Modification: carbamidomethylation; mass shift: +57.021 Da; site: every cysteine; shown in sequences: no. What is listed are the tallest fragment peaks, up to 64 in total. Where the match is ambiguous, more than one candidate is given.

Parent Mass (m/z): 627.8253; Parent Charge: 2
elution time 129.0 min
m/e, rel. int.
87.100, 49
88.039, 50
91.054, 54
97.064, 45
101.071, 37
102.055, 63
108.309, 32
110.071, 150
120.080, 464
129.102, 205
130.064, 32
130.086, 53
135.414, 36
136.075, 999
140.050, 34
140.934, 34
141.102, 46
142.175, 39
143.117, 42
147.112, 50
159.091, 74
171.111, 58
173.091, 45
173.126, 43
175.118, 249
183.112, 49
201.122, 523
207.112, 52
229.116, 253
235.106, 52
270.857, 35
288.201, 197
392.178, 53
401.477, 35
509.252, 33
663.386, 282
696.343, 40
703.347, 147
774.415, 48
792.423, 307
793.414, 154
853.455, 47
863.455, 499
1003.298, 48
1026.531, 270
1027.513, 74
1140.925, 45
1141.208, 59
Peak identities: [(175.118, "y1 +R"), (288.201, "y2 +L"), (663.386, "y5 +FVE"), (792.423, "y6 +E"), (863.455, "y7 +A"), (1026.531, "y8 +Y"), (229.116, "b2 +DL"), (392.178, "b3 +Y"), (774.415, "y6-H2O"), (88.039, "a1"), (201.122, "a2"), (207.112, "int(YA-CO)"), (235.106, "int(YA)"), (102.055, "immonium E"), (120.080, "immonium F"), (136.075, "immonium Y")]
Best hit: DLYAEFVELR [0.90]
Modified residues: none | Calculated monoisotopic mass: 1253.6292 Da | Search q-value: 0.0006 | Protein match: Angiotensin-converting enzyme (MEDL_47279, A0A8S3TLU2) | Organism: Mytilus edulis | Measured neutral mass: 1253.636 Da | Order not shown by the fragments: D1-L2, F6-E8

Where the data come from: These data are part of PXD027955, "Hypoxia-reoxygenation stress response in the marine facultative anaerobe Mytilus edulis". The sample was prepared from Mytilus edulis. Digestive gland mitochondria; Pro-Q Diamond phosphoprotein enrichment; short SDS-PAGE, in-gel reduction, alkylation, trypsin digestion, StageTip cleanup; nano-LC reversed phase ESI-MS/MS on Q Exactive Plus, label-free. The sample: material: digestive gland mitochondria; extract: phosphoprotein enrichment; treatment: normoxic control. Digestion protease: trypsin.